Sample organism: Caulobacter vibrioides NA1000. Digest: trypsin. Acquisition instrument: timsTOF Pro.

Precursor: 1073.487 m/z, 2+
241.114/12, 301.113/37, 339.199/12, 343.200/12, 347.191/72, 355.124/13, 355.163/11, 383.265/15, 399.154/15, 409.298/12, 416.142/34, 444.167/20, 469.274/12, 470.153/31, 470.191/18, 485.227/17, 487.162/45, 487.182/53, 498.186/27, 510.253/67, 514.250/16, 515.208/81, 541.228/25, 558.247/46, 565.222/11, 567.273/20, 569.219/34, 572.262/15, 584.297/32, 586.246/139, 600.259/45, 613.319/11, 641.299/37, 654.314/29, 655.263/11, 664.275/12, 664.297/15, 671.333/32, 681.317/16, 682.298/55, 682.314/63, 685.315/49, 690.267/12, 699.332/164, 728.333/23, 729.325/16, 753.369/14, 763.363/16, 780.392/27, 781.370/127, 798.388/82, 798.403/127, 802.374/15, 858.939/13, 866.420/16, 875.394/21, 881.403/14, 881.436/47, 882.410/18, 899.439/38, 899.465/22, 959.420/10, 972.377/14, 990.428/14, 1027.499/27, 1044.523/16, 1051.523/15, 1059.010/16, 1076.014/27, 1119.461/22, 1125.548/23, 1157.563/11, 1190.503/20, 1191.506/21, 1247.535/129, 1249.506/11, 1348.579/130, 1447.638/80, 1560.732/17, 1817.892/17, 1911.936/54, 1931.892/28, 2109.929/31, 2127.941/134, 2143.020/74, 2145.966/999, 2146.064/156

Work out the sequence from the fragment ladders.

Precursor m/z = 1073.487, charge = 2+, neutral mass = 2144.959 Da.

y series | from C-terminus | start H2O + H+ (19.018):
y? 347.191: +328.173 = a gap (residues unknown)
y? 510.253: +163.062 = Y
y? 641.299: +131.046 = M
y? 728.333: +87.034 = S
y? 875.394: +147.061 = F
y? 990.428: +115.034 = D
y? 1119.461: +129.033 = E
y? 1190.503: +71.042 = A
y? 1247.535: +57.032 = G
y? 1348.579: +101.044 = T
y? 1447.638: +99.059 = V
y? 1560.732: +113.094 = L/I
y? 1931.892: +371.160 = a gap (residues unknown)
Gap from the last y ion to MH+: 214.07 = a gap (residues unknown)

b series | from N-terminus | start H+ (1.007):
b? 444.167: +443.160 = a gap (residues unknown)
b? 515.208: +71.041 = A
b? 586.246: +71.038 = A
b? 699.332: +113.086 = L/I
b? 798.403: +99.071 = V
b? 899.439: +101.036 = T
b? 1027.499: +128.060 = a gap consistent with Q, or A + G

Given the precursor mass, the b ion at 444.167 and the y ion at 1931.892 break bonds that are 229.08 apart: a gap consistent with D + N

Sequence with mass gaps: (214.07 Da)(229.08 Da)AALVTGAEDFSMY(328.173 Da). Mass does not tell L from I, so L stands for either.

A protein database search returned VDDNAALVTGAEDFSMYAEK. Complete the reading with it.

- VD: calculated 214.095, observed 214.07
- DN: calculated 229.070, observed 229.08
- AEK: calculated 328.175, observed 328.173
The peptide's calculated mass is 2144.957 Da.

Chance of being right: 0.99
Interpreted peaks: 2145.966 (p) | 699.332 (b7) | 586.246 (b6) | 1348.579 (y12) | 1247.535 (y11) | 781.370 (b8-NH3) | 798.403 (b8) | 515.208 (b5) | 1447.638 (y13) | 347.191 (y3) | 510.253 (y4) | 682.298 (b7-NH3) | 881.436 (b9-H2O) | 558.247 (a6) | 899.439 (b9) | 641.299 (y5) | 301.113 (internal-DNA) | 416.142 (internal-DDNA) | 569.219 (b6-NH3) | 671.333 (a7) | 1931.892 (y18) | 498.186 (b5-NH3) | 1027.499 (b11) | 780.392 (b8-H2O) | 728.333 (y6) | 1119.461 (y9) | 875.394 (y7) | 1191.506 (y10 isotope) | 444.167 (b4) | 1190.503 (y10) | 882.410 (b9-NH3) | 1560.732 (y14) | 681.317 (b7-H2O) | 990.428 (y8)